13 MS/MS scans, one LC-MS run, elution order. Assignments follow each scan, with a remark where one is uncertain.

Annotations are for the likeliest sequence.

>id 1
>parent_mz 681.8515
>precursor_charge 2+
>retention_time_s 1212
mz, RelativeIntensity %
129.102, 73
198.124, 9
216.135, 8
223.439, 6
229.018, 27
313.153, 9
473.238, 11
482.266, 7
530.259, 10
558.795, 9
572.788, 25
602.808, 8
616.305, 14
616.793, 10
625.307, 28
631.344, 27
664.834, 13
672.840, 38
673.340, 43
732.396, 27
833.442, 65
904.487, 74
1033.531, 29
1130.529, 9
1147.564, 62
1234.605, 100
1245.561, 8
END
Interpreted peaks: y6 at 631.344, y7 +T at 732.396, y8 +T at 833.442, y9 +A at 904.487, y10 +E at 1033.531, y11 +N at 1147.564, y12 +S at 1234.605, b2 +KS at 216.135, b5 +NEA at 530.259, b9^2 at 473.238, b11^2 +QA at 572.788, b12^2 +S at 616.305, y11-17 at 1130.529, b2-18 at 198.124, b3-17 at 313.153, precursor-18^2 at 672.840, precursor-17^2 at 673.340
Shortlist: {"KSNEATTGRQASL": "99%"}

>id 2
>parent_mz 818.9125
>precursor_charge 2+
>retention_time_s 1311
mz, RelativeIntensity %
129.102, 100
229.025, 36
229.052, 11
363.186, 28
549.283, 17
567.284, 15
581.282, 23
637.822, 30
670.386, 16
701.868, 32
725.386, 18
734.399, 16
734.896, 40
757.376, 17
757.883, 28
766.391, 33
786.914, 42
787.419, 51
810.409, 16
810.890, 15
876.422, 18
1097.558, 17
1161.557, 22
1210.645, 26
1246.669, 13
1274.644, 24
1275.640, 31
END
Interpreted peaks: y3 +KES at 363.186, b7 at 876.422, b10 +GEV at 1161.557, b10^2 at 581.282, b11 +I at 1274.644, b11^2 at 637.822, b12^2 +K at 701.868, b13^2 +E at 766.391, b10-64 at 1097.558, b11-64 at 1210.645, b13-17^2 at 757.883, precursor-64^2 at 786.914, precursor-64^2 isotope at 787.419, b11 isotope at 1275.640
Shortlist: {"KTVEM(+15.99)RDGEVIKES": "90%"}

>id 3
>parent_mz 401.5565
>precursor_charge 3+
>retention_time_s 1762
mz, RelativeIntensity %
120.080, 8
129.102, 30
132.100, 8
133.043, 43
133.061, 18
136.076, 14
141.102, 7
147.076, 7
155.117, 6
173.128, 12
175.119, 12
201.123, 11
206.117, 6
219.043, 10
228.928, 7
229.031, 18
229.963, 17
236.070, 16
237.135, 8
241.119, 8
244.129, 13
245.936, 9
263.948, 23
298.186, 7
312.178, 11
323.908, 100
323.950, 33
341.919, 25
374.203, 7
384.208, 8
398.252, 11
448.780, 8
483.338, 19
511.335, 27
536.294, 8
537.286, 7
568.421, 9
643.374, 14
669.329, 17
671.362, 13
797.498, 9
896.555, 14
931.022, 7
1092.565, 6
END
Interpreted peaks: y2 +C(+57.02)G at 236.070, b2^2 +KK at 129.102, b5 +LVV at 568.421, b9 at 896.555, b9^2 at 448.780, imm C(cam) at 133.043
Shortlist: {"KKLVVVGDGAC(+57.02)G": "90%"}

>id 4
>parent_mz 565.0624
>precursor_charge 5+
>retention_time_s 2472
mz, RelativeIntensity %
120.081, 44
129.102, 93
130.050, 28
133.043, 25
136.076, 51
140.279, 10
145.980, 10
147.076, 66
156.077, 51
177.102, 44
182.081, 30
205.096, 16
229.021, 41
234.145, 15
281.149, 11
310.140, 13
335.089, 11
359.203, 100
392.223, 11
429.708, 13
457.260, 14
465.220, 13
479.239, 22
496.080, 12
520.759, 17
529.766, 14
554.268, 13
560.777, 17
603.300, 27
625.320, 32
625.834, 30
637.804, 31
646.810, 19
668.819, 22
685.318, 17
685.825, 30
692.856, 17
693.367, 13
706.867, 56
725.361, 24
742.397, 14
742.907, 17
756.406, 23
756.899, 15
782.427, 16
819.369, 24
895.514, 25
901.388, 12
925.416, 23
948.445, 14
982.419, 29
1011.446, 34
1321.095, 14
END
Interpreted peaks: y3 +PRS at 359.203, y9 at 901.388, y14^2 at 685.318, b6^2 at 429.708, b7^2 +V at 479.239, b8^2 +T at 529.766, b9^2 +F at 603.300, b10^2 +S at 646.810, b8-18^2 at 520.759, b10-18^2 at 637.804, imm F at 120.081, imm C(cam) at 133.043
Shortlist: {"KRC(+57.02)HEFVTFSC(+57.02)PGADKGPASDDPRS": "90%"}

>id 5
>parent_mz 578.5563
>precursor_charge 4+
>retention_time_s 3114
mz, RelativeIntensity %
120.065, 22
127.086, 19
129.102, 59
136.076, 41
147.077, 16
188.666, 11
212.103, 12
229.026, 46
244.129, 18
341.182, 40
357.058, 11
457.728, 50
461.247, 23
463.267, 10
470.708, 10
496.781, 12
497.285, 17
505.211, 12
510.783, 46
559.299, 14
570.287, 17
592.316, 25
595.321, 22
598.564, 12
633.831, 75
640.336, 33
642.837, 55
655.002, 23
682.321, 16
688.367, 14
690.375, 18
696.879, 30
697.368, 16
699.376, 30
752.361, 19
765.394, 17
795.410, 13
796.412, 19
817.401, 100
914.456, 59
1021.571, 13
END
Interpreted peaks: y1 +T at 120.065, y7 at 817.401, y8 +P at 914.456, y8^2 at 457.728, b8^2 at 461.247, b9^2 +V at 510.783, b10^2 +Y at 592.316, b11^2 +T at 642.837, b12^2 +L at 699.376, b11-18^2 at 633.831, b12-18^2 at 690.375, imm Y at 136.076
Shortlist: {"KGQPREPQVYTLPPSRDELT": "90%"}

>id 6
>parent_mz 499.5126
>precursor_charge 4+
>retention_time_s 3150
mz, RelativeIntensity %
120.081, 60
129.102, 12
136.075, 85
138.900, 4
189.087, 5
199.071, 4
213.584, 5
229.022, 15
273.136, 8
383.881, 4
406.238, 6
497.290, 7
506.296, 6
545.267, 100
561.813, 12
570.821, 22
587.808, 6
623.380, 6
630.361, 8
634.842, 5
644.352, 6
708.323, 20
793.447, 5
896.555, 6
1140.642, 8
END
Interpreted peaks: y5 at 545.267, y5^2 at 273.136, y6 +Y at 708.323, b7^2 at 406.238, b9^2 +LS at 506.296, b10 +E at 1140.642, b10^2 at 570.821, b11^2 +F at 644.352, b7-18 at 793.447, b9-18^2 at 497.290, b10-18^2 at 561.813, internal ST at 189.087, imm F at 120.081, imm Y at 136.075
Shortlist: {"KRIPQSTLSEFYPRDSA": "90%"}

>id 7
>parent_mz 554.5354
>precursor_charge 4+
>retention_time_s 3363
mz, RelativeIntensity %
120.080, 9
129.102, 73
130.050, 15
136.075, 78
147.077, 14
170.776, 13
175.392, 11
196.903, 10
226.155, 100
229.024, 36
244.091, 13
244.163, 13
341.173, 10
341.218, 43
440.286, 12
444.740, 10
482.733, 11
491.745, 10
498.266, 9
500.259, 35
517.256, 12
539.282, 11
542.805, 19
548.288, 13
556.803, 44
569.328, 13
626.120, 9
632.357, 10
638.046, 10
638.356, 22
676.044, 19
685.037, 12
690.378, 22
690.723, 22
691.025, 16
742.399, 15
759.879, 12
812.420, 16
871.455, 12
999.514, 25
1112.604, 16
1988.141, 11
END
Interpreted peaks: y2 +KP at 244.163, y3 +P at 341.218, y4 +V at 440.286, y5 +E at 569.328, y7 +DQ at 812.420, b2^2 +KK at 129.102, b6 at 742.399, b7 +E at 871.455, b8 +Q at 999.514, b8^2 at 500.259, b9 +L at 1112.604, b9^2 at 556.803, b12^2 +YQD at 759.879, y2-18 at 226.155, b8-17^2 at 491.745, b9-17^2 at 548.288, internal NE at 244.091, imm Y at 136.075
Shortlist: {"KKNEELEQLYQDQEVPKP": "99%"}

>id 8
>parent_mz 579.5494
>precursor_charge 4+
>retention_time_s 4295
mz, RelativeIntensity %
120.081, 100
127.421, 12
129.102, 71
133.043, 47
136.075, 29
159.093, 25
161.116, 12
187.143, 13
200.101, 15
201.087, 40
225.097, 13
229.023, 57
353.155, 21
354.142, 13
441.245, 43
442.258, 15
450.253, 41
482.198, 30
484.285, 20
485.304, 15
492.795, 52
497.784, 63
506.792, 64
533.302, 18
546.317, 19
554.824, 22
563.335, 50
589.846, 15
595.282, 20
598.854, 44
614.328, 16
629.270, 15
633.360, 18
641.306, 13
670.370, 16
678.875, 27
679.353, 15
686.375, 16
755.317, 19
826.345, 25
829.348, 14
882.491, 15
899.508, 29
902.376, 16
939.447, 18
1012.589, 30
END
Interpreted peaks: b2^2 +KK at 129.102, b4 +ID at 485.304, b8 at 899.508, b8^2 at 450.253, b9 +I at 1012.589, b9^2 at 506.792, b10^2 +I at 563.335, b11^2 +A at 598.854, b12^2 +C(+57.02) at 678.875, y2-17 at 201.087, y7-17 at 829.348, b8-18^2 at 441.245, b9-18^2 at 497.784, b10-17^2 at 554.824, b11-18^2 at 589.846, internal SH at 225.097, internal SHQ at 353.155, internal ESH at 354.142, internal ESHQ at 482.198, imm F at 120.081, imm C(cam) at 133.043
Shortlist: {"KKIDGQQTIIAC(+57.02)IESHQFQA": "90%"}

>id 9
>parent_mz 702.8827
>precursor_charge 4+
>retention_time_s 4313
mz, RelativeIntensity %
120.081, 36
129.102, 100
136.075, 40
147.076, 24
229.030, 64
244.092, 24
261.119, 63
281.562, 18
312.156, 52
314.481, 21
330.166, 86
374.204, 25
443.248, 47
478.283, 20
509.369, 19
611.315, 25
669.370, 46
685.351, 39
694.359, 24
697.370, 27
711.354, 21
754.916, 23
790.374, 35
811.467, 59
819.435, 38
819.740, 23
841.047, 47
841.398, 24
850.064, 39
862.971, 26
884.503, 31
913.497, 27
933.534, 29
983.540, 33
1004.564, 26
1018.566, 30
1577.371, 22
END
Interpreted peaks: y8 at 933.534, y9 +A at 1004.564, y12^2 +GYL at 669.370, y15^2 +SNV at 819.435, y16^2 +S at 862.971, y17^2 +T at 913.497, b9 at 884.503, y1-18 at 129.102, imm Y at 136.075
Shortlist: {"KDGRISVAGVTSSNVGYLAHAIHQVTK": "90%"}

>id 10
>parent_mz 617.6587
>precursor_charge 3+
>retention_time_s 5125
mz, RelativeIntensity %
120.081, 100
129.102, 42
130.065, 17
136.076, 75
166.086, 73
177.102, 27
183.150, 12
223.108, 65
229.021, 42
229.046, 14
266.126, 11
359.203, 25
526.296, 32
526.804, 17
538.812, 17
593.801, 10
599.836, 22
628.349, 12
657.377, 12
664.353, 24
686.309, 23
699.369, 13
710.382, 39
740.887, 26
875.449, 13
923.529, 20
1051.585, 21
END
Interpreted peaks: y1 +F at 166.086, y2 +G at 223.108, b8 at 923.529, b9 +Q at 1051.585, b9^2 at 526.296, b10^2 +F at 599.836, b11^2 +E at 664.353, imm F at 120.081
Shortlist: {"KVRPAELEQFESTIGF": "90%"}

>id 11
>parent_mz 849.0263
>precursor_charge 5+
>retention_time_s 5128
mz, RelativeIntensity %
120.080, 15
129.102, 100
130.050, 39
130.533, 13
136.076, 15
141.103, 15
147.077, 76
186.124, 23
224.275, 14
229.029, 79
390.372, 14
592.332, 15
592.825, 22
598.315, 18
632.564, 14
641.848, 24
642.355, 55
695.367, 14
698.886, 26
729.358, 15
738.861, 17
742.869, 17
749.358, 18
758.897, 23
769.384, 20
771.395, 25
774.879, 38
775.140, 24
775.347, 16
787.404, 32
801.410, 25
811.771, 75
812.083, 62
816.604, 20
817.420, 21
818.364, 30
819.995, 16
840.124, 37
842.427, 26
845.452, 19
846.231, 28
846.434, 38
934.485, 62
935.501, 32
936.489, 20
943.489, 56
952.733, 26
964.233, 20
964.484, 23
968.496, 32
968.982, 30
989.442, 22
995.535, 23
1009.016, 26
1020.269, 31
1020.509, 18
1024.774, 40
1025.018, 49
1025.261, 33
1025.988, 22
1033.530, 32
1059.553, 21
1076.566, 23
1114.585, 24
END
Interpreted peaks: y1 +Q at 147.077, y7 at 787.404, y8 +F at 934.485, y9 +V at 1033.530, b6 at 695.367, b11^2 at 598.315, b13^2 +DM(+15.99) at 729.358, y1-17 at 130.050, y7-18 at 769.384, imm F at 120.080
Shortlist: {"KAC(+57.02)VVHGSDLKDM(+15.99)TSEQLDEILKNHTEIVFARTSPQQ": "60%", "another sequence or form": "40%"}

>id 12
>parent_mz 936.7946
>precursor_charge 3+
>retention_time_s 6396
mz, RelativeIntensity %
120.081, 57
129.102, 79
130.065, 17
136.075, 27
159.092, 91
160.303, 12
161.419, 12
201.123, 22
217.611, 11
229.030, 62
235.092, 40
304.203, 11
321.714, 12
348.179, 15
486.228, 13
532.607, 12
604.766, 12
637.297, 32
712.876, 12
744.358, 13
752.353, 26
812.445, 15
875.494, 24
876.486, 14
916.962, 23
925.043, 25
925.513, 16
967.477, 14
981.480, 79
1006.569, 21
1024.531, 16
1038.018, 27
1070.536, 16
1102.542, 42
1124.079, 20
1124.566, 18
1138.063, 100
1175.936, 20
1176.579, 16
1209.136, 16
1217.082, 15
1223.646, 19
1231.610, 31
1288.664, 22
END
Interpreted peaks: y2 +SE at 235.092, y3 +I at 348.179, b16^2 at 916.962, b17^2 +E at 981.480, b18^2 +I at 1038.018, b19^2 +E at 1102.542, b20^2 +A at 1138.063, internal RDVD at 486.228, imm F at 120.081, imm W at 159.092
Shortlist: {"KLGESQTLQQFSRDVDEIEAWISE": "90%"}

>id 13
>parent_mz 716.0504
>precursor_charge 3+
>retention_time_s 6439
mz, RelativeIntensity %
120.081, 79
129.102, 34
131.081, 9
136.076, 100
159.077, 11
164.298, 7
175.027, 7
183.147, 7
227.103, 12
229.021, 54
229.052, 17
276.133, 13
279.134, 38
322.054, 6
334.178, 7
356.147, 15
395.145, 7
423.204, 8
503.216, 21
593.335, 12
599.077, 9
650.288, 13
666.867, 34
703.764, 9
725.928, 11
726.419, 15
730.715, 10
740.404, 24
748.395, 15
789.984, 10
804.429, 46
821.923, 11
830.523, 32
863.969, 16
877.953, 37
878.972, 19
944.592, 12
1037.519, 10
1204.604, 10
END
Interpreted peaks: y2 +YP at 279.134, b7 at 830.523, b10^2 +PEE at 593.335, b11^2 +F at 666.867, b12^2 +F at 740.404, b13^2 +Q at 804.429, internal PE at 227.103, internal FQ at 276.133, internal YGL at 334.178, internal PEE at 356.147, internal FFQ at 423.204, internal PEEF at 503.216, imm F at 120.081, imm Y at 136.076
Shortlist: {"KVRYGLIPEEFFQFLYP": "90%"}

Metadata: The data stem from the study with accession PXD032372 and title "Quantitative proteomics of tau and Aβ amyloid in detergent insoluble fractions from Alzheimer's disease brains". This sample is of Homo sapiens origin. Sample conditions: material: frontal cortex; clinical group: Alzheimer's disease. The protease here was Lys-N. The fragmentation method was HCD, and the measurements were made on Orbitrap Eclipse.